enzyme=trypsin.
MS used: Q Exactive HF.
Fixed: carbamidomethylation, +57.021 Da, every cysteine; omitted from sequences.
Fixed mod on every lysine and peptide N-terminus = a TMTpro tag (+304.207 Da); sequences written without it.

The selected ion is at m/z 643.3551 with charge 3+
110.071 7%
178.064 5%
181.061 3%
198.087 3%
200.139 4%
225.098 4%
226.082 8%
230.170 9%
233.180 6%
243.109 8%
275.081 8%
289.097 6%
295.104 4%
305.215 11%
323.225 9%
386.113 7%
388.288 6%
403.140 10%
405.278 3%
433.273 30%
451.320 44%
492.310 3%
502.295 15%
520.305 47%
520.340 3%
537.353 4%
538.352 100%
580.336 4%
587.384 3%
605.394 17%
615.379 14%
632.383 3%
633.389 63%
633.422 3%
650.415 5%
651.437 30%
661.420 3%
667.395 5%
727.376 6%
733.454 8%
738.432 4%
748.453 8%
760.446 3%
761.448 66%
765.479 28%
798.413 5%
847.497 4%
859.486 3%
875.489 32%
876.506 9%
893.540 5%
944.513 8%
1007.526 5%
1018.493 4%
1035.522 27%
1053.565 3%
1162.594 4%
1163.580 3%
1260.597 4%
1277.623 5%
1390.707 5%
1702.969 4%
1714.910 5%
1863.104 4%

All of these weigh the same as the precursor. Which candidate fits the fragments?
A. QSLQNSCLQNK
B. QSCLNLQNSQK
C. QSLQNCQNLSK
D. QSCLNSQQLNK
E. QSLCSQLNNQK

QSLQNCQNLSK, labeled C. Counting the matched b and y ions gives 7 for A, 3 for B, 15 for C, 3 for D and 4 for E.

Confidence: very high, 99%
Peak labels:
- int(QN), 243.109
- int(NC), 275.081
- int(CQ), 289.097
- intact tag, 305.215
- int(QNC), 403.140
- a1, 405.278
- b1, 433.273
- y1, 451.320
- a2, 492.310
- b2-H2O, 502.295
- b2, 520.305
- y2-H2O, 520.340
- y2, 538.352
- a3, 605.394
- b3-H2O, 615.379
- b3, 633.389
- y3-H2O, 633.422
- y3, 651.437
- a4, 733.454
- y4-NH3, 748.453
- b4, 761.448
- y4, 765.479
- a5, 847.497
- b5, 875.489
- y5-NH3, 876.506
- y5, 893.540
- a6, 1007.526
- b6-NH3, 1018.493
- b6, 1035.522
- y6, 1053.565
- b7, 1163.580
- b8-NH3, 1260.597
- b8, 1277.623
- b9, 1390.707